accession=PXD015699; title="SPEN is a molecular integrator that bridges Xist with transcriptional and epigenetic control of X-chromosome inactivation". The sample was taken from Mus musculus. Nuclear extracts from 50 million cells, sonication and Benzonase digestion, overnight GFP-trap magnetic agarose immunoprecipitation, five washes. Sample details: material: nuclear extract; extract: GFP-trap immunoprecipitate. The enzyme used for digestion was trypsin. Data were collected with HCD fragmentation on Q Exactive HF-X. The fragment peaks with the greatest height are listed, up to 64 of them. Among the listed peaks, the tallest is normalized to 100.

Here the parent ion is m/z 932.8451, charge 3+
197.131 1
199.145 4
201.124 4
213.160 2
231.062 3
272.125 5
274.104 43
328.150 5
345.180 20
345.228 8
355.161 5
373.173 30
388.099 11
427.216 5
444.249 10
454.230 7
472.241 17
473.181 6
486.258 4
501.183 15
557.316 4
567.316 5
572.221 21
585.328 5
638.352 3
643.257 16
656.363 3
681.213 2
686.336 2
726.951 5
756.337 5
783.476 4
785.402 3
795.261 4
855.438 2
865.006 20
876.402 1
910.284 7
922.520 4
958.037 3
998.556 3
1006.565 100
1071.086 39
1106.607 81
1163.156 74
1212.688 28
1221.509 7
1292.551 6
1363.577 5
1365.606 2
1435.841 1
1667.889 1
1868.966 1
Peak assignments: 345.228 [y_3], 783.476 [y_7], 726.951 [y_13(2+)], 865.006 [y_15(2+)], 922.520 [y_16(2+)], 958.037 [y_17(2+)], 1006.565 [y_18(2+)], 1071.086 [y_19(2+)], 1106.607 [y_20(2+)], 1163.156 [y_21(2+)], 1212.688 [y_22(2+)], 274.104 [b_3], 373.173 [b_4], 472.241 [b_5], 585.328 [b_6], 656.363 [b_7], 785.402 [b_8], 355.161 [b_4-18], 454.230 [b_5-18], 567.316 [b_6-18], 638.352 [b_7-18], 345.180 [a_4], 444.249 [a_5], 197.131 [int PV], 199.145 [int VV], 201.124 [int SL], 213.160 [int VL], 272.125 [int GDV]
Leading candidate: TGDVVLAEPADFESLLLSRPVLEGLR [probable]
Modified residues: none
Chemical formula: C125H206N32O40
Calculated monoisotopic mass: 2795.5069 Da
Matched intensity: 79%
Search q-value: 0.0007